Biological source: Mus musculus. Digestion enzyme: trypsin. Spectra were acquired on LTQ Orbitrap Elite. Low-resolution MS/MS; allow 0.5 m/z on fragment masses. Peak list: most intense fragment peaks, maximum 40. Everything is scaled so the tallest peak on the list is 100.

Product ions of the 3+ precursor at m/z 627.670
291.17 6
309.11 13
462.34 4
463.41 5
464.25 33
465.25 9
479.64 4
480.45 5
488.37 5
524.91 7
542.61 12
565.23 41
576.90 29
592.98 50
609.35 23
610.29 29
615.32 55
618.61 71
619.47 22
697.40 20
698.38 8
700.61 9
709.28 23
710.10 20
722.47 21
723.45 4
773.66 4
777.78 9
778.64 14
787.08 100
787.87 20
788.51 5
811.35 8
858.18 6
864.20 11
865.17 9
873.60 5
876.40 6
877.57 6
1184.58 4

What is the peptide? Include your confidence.
R[Label:13C(6)15N(4)]APEPK[Label:13C(6)15N(2)]PEFHVHEPGK[Label:13C(6)15N(2)] (very high, 99%)

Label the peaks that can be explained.
309.11: y3, 811.35: y7, 479.64: y8^2+, 1184.58: y10, 592.98: y10^2+, 709.28: y12^2+, 858.18: y15^2+, 464.25: b4, 697.40: b6, 462.34: b8^2+, 722.47: b12^2+, 787.08: b13^2+, 864.20: b15^2+, 291.17: y3-H2O, 700.61: y12-H2O^2+, 777.78: b13-H2O^2+, 465.25: b4 isotope, 698.38: b6 isotope

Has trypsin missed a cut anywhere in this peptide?
The peptide contains none.

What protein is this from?
Titin (Ttn, A2ASS6), residues 1947 to 1962.

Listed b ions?
b4, b6, b8, b12, b13 and b15.